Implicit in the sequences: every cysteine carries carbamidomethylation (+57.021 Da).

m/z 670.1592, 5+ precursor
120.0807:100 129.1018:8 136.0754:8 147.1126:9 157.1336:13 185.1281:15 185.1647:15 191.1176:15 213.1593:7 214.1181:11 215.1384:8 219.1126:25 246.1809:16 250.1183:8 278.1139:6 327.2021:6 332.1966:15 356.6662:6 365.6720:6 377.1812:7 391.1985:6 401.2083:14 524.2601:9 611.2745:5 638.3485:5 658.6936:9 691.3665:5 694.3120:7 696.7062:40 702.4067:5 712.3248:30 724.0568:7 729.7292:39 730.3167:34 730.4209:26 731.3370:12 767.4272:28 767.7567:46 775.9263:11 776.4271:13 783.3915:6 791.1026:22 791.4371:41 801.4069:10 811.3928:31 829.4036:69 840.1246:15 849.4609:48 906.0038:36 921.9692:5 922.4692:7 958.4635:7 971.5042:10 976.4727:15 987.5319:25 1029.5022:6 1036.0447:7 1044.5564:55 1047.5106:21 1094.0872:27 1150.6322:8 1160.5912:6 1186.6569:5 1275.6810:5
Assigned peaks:
- 147.1126: y1 +K
- 246.1809: y2 +V
- 1275.6810: y10
- 638.3485: y10++
- 775.9263: y12++ +FK
- 849.4609: y13++ +F
- 906.0038: y14++ +I
- 987.5319: y15++ +Y
- 658.6936: y15+++
- 1044.5564: y16++ +N
- 696.7062: y16+++
- 1094.0872: y17++ +V
- 729.7292: y17+++
- 1150.6322: y18++ +L
- 767.4272: y18+++
- 791.1026: y19+++ +A
- 840.1246: y20+++ +F
- 365.6720: b6++
- 829.4036: b7 +V
- 976.4727: b8 +F
- 1047.5106: b9 +A
- 524.2601: b9++
- 1160.5912: b10 +L
- 691.3665: b17+++
- 129.1018: y1-H2O
- 1036.0447: y16-NH3++
- 611.2745: b5-H2O
- 712.3248: b6-H2O
- 356.6662: b6-H2O++
- 811.3928: b7-H2O
- 958.4635: b8-H2O
- 1029.5022: b9-H2O
- 215.1384: a2
- 801.4069: a7
- 157.1336: internal AL-CO
- 185.1281: internal AL
- 185.1647: internal LV-CO
- 191.1176: internal FA-CO
- 213.1593: internal LV
- 214.1181: internal VN
- 219.1126: internal FA
- 250.1183: internal NY-CO
- 278.1139: internal NY
- 327.2021: internal LVN
- 332.1966: internal FAL
- 377.1812: internal VNY
- 391.1985: internal NYI
- 120.0807: imm. F
- 136.0754: imm. Y
- 767.7567: y18+++ iso1
- 776.4271: y12++ iso1
- 791.4371: y19+++ iso1
Peptide: ELDRDTVFALVNYIFFKGKWERPFEVK, 99%
Calculated mass: 3345.7550 Da
Precursor neutral mass: 3345.760 Da
Order taken from the database: E1-T6, F16-K17, G18-E25

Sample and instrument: This sample is of Homo sapiens origin. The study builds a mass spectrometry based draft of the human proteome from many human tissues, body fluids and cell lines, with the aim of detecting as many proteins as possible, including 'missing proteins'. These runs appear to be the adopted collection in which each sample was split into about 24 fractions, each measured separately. Digest: trypsin. Note that fragmentation was by HCD.